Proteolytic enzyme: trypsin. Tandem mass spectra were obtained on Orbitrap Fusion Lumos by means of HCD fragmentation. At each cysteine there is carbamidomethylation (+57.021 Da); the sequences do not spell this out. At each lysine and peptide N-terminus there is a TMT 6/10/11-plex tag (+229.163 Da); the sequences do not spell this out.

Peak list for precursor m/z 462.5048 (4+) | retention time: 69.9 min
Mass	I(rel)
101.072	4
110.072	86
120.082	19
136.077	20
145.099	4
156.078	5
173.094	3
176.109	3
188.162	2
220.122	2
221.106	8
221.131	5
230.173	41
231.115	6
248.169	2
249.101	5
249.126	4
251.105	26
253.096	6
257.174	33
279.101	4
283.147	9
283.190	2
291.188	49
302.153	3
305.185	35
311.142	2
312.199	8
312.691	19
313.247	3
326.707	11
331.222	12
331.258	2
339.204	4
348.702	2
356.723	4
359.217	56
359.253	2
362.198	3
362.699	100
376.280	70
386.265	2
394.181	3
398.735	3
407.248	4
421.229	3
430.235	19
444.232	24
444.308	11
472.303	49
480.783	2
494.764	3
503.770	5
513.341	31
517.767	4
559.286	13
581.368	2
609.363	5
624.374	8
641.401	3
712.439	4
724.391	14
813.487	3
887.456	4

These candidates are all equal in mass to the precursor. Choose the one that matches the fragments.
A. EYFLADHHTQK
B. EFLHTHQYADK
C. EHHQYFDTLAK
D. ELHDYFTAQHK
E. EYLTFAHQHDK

Select D (ELHDYFTAQHK). Per candidate, the matched b and y ions number 2 for A, 2 for B, 3 for C, 18 for D and 2 for E.

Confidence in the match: 99%
Peaks accounted for: imm Q = 101.072, imm H = 110.072, imm F = 120.082, imm Y = 136.077, int(TA-CO) = 145.099, int(TA) = 173.094, int(FT-CO) = 221.131, tag ion = 230.173, int(FT-H2O) = 231.115, int(FT) = 249.126, int(DY-CO) = 251.105, int(HD) = 253.096, y2++ = 257.174, int(DY) = 279.101, int(YF-CO) = 283.147, b3++ = 305.185, int(YF) = 311.142, y3-NH3++ = 312.691, a1 = 331.222, y4++ = 356.723, b1 = 359.217, y1-NH3 = 359.253, b4++ = 362.699, y1 = 376.280, y5-NH3++ = 398.735, y5++ = 407.248, b5++ = 444.232, a2 = 444.308, b2 = 472.303, y6++ = 480.783, y2 = 513.341, b6++ = 517.767, b7-H2O++ = 559.286, a3 = 581.368, b3 = 609.363, y3-NH3 = 624.374, y3 = 641.401, y4 = 712.439, b4 = 724.391, y5 = 813.487, b5 = 887.456